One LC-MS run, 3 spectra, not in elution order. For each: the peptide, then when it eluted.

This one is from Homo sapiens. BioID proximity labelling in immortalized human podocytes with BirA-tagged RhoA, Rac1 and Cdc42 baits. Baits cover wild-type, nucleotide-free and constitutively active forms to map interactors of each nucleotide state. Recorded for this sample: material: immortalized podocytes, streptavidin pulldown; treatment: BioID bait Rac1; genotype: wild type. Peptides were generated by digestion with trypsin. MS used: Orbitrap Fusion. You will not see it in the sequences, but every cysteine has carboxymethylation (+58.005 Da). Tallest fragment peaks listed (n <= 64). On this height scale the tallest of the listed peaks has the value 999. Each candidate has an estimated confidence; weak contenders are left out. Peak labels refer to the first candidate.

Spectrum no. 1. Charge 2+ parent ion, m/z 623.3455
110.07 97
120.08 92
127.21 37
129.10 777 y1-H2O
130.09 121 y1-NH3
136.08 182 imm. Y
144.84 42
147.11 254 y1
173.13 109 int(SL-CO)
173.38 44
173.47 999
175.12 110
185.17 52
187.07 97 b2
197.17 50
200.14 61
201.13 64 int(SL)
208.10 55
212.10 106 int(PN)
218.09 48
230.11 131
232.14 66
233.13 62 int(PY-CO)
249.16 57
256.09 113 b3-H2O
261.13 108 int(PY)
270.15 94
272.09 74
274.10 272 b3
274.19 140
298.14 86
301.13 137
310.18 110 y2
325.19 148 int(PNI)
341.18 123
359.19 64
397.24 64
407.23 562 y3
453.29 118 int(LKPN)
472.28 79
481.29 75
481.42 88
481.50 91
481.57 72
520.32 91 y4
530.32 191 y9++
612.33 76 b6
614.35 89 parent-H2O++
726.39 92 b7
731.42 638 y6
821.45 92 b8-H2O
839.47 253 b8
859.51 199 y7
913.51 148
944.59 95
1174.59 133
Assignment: ADSLKPNIPYK, 0.99
Recorded at 79.8 min

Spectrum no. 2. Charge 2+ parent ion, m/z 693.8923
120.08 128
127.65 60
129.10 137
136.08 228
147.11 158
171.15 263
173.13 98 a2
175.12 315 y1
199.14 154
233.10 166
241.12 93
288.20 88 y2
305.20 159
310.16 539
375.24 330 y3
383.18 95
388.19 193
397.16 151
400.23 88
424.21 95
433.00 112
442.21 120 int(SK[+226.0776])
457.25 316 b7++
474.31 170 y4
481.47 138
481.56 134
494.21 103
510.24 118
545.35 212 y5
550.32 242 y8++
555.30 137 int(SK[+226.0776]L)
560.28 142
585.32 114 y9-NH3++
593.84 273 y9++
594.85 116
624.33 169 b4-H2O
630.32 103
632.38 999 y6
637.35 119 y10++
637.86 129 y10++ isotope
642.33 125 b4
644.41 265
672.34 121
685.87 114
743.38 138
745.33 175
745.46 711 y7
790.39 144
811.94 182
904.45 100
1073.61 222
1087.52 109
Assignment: LSSK[+226.0776]LSAVSLR, 0.90
Recorded at 103.0 min

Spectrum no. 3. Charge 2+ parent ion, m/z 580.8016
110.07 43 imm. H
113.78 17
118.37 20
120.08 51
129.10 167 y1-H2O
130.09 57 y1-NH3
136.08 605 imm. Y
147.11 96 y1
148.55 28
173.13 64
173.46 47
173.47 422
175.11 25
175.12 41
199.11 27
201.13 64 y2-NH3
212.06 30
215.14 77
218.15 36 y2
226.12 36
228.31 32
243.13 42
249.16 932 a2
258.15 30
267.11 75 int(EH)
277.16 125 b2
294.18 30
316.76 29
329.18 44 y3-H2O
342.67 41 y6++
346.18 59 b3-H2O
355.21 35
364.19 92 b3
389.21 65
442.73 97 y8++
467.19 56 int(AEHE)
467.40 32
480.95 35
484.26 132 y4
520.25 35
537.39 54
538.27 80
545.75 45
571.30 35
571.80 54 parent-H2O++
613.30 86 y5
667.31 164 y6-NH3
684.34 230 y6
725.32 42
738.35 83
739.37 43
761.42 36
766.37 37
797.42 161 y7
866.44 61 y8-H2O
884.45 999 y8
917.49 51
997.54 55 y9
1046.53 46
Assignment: YISLAEHEAK, 0.99
Recorded at 64.5 min